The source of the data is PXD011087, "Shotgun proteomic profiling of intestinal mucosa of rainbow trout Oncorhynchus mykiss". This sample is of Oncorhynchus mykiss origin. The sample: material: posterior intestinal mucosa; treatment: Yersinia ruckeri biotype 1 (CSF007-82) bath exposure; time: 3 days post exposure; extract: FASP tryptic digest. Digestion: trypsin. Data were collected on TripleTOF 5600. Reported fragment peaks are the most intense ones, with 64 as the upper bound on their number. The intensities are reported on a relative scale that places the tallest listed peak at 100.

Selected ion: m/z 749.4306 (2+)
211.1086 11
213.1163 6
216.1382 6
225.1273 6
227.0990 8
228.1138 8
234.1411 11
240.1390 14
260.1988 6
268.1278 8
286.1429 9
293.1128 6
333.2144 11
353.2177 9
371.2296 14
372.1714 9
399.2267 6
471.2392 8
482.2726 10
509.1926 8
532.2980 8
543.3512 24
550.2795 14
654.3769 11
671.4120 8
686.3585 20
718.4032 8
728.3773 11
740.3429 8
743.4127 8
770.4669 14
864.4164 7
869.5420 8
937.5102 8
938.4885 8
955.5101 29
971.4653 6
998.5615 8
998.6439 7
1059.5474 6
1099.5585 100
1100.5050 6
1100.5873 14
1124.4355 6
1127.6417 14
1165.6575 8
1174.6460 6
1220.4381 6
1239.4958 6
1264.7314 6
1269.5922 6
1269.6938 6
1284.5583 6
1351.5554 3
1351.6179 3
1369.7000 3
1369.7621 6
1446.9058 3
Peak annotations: 234.1411 [y_2 +SK], 333.2144 [y_3 +V], 543.3512 [y_5 +PI], 671.4120 [y_6 +Q], 770.4669 [y_7 +V], 869.5420 [y_8 +V], 1127.6417 [y_10 +EE], 1369.7621 [y_12 +EL], 371.2296 [b_3 +KEL], 728.3773 [b_6 +EEV], 955.5101 [b_8 +VQ], 1165.6575 [b_10 +PI], 1264.7314 [b_11 +V], 216.1382 [y_2-18], 654.3769 [y_6-17], 240.1390 [b_2-18], 353.2177 [b_3-18], 937.5102 [b_8-18], 938.4885 [b_8-17]
Top hit: KELEEVVQPIVSK
Est. probability: 99%
PTMs: none
Precursor mass error: +1.1 ppm
Explained intensity: 37%
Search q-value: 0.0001
Order not shown by the fragments: E2-L3, P9-I10, S12-K13